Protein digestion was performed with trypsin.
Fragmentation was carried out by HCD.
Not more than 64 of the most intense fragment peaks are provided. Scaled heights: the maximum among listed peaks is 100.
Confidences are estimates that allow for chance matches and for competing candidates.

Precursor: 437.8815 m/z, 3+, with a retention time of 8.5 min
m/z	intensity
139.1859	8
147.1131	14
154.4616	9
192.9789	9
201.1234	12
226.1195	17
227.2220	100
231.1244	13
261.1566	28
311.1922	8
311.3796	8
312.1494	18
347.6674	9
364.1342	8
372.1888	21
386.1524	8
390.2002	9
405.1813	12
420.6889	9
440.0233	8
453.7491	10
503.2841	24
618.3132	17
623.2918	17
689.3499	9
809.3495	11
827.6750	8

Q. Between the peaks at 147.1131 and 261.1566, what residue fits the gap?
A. The gap comes to 114.0435. The residue that fits is asparagine (N), residue mass 114.0429.

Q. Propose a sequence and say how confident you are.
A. KHQGGDADLENK
Probability correct: 0.99

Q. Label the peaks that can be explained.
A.
147.11  y1 +K
261.16  y2 +N
390.20  y3 +E
503.28  y4 +L
618.31  y5 +D
689.35  y6 +A
623.29  b6
312.15  b6++
347.67  b7++ +A
809.35  b8 +D
405.18  b8++
372.19  y3-H2O

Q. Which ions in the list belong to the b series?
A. b6, b7 and b8.

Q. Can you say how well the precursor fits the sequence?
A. The deviation from the calculated m/z of 437.8811 is +0.9 ppm.

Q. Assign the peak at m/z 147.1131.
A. For m/z 147.1131, the assignment is y1: the last residue (K), charge 1+.

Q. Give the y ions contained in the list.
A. y1, y2, y3, y4, y5 and y6.